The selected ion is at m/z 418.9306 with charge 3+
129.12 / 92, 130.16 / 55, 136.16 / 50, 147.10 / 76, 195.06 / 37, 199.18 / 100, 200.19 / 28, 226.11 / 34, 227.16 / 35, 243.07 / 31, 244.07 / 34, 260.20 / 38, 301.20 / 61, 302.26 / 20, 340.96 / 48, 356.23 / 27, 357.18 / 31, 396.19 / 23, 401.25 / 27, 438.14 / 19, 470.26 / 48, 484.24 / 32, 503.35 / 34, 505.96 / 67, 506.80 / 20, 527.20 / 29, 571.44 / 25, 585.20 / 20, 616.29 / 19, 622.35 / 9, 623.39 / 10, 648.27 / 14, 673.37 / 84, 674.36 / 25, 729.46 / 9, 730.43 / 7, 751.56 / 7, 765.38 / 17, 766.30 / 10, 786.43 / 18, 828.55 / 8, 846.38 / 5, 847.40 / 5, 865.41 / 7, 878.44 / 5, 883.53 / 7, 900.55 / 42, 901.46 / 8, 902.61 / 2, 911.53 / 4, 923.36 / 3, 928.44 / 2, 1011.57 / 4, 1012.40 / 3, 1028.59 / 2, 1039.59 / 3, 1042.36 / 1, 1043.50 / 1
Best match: LLQNIGIDKIK 0.99
Precursor mass error: -0.6 ppm; Intensity explained: 46%; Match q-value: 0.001; Neutral mass: 1253.770 Da
Annotation: y1 (147.10); y2 (260.20); y4 (503.35); y5 (616.29); y6 (673.37); y7 (786.43); y8 (900.55); y8^3 (301.20); y9 (1028.59); y10^2 (571.44); b2 (227.16); y1-H2O (129.12); y8-NH3 (883.53); y9-NH3 (1011.57); b6-NH3 (622.35); a2 (199.18); y6 iso1 (674.36); y8 iso1 (901.46); y9-NH3 iso1 (1012.40)

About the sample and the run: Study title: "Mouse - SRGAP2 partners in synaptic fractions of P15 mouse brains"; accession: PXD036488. In terms of species, the sample is from Mus musculus. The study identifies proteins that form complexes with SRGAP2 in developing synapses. Conditions of this sample: strain: Swiss; material: brain synaptic membrane fraction; time: postnatal day 15; extract: co-immunoprecipitation, on-bead tryptic digest. Digestion protease: trypsin. Fragmentation: HCD; instrument: Orbitrap Fusion. Fragment masses are of low resolution, good to about 0.5 m/z.